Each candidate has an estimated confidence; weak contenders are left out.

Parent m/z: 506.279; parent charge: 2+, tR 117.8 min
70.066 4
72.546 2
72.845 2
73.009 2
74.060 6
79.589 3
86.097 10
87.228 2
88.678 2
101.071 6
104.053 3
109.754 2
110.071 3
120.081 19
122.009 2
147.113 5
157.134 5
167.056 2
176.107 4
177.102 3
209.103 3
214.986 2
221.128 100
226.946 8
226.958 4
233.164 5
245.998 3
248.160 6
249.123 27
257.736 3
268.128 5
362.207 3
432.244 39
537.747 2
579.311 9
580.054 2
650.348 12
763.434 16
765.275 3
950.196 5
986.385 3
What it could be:
  TFLAFPSTK - near certain, 99%
PTMs: none | Explained intensity: 74% | Backbone bonds with an ion: 6 of 8 | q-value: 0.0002 | Measured neutral mass: 1010.543 Da | Order taken from the database: T1-F2, P6-S7
Assignments: 70.07 [imm P]; 74.06 [a(1)+]; 86.10 [imm L/I]; 120.08 [imm F]; 147.11 [y(1)+]; 221.13 [a(2)+]; 248.16 [y(2)+]; 249.12 [b(2)+]; 362.21 [b(3)+]; 432.24 [y(4)+]; 579.31 [y(5)+]; 650.35 [y(6)+]; 763.43 [y(7)+]

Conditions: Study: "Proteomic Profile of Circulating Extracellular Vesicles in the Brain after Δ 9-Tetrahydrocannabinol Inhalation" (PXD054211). The sample is from Rattus norvegicus. The study asks whether inhaled delta-9-tetrahydrocannabinol (THC) changes the protein cargo of extracellular vesicles circulating in rat cerebrospinal fluid. Male and female rats received acute (single 1 h session) or chronic (14 days) aerosolized THC or vehicle; CSF from 3 rats of the same sex and treatment was pooled per sample and EVs were analysed by label-free proteomics. Conditions of this sample: strain: Wistar; material: cerebrospinal fluid extracellular vesicles; extract: size-exclusion EV isolation, RIPA lysis, tryptic digest. Proteolysis: trypsin. The instrument in this experiment was Q Exactive HF-X.